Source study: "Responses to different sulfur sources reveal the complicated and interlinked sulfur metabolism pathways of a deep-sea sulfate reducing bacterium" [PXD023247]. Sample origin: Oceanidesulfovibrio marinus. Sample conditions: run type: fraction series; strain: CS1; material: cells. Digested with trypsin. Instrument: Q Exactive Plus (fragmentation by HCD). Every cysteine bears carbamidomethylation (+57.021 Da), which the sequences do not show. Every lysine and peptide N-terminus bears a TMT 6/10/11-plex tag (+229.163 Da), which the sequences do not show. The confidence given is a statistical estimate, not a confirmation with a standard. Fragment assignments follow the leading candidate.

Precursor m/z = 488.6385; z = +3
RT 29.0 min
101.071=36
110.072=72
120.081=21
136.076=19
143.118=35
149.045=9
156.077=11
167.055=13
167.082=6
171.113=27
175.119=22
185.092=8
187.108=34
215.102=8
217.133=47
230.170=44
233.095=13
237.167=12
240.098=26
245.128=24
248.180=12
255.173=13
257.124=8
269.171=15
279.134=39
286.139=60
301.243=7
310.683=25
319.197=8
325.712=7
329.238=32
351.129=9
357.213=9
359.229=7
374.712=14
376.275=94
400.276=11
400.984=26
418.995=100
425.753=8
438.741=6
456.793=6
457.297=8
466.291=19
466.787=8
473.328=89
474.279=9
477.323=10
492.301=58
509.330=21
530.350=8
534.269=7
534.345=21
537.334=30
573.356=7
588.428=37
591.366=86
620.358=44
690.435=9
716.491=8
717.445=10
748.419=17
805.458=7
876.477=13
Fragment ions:
| m/z | ion |
|---|---|
| 376.28 | y1 |
| 588.43 | y3 |
| 716.49 | y4 |
| 329.24 | b1 |
| 492.30 | b2 |
| 620.36 | b3 |
| 748.42 | b4 |
| 876.48 | b5 |
| 301.24 | a1 |
| 101.07 | imm. Q |
| 136.08 | imm. Y |
| 230.17 | intact tag |
Best hit: VYQQQVLK
Assignment confidence: 99%
Other possibilities: none
Mass error: +1.6 ppm
Explained intensity: 27%
Protein match: Serine hydroxymethyltransferase (glyA, A0ABX6NE86)
Species: Oceanidesulfovibrio marinus
Observed mass: 1462.894 Da